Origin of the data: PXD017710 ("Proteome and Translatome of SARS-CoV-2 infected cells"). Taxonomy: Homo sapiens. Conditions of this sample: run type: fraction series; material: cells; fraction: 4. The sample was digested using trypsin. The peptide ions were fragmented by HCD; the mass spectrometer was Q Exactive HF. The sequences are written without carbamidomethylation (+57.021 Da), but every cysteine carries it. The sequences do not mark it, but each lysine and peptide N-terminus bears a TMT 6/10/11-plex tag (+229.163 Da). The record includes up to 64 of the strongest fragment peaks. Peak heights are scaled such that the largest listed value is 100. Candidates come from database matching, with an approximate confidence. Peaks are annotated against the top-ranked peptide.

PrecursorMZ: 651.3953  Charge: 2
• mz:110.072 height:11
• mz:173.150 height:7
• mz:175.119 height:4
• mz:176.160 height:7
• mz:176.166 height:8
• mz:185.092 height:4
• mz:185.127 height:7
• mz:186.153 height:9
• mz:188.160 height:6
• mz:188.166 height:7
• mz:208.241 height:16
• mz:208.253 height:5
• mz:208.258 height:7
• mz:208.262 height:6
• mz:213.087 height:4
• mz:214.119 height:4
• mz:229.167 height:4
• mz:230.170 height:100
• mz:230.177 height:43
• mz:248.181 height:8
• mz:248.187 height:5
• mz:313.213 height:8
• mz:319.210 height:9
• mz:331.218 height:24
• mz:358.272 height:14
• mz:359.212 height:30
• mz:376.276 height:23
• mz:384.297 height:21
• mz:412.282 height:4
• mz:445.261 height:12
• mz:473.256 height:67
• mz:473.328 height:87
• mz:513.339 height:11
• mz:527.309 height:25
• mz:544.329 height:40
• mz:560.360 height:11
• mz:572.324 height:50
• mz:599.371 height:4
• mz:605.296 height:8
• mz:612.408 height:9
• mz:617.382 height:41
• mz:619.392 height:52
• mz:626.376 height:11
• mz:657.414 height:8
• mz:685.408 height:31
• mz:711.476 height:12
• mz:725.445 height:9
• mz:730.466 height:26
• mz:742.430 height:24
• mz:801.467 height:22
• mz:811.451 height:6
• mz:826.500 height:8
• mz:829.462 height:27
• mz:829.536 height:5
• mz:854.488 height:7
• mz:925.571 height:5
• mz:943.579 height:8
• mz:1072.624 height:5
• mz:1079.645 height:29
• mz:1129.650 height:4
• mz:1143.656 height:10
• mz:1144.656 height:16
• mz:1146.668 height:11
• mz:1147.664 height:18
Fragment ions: y1 +K 376.276 | y2 +P 473.328 | y3 +S 560.360 | y4 +G 617.382 | y5 +L 730.466 | y6 +V 829.536 | y7 +N 943.579 | b1 +E 359.212 | b2 +N 473.256 | b3 +V 572.324 | b4 +L 685.408 | b5 +G 742.430 | b6 +S 829.462 | y4-H2O 599.371 | y7-H2O 925.571 | b6-H2O 811.451 | a1 331.218 | a2 445.261 | a3 544.329 | a4 657.414 | a6 801.467 | internal-SP 185.092 | internal-NV 214.119 | whole tag 230.170
Ranking:
1. ENVLGSPK	99%
Modifications: only the fixed ones; Formula: C52[13C]8H102N12[15N]2O17; Calculated mass: 1300.7756 Da; Mass error: +0.3 ppm; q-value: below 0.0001; Source protein: CMP-sialic acid transporter (SLC35A1, P78382); Observed mass: 1300.776 Da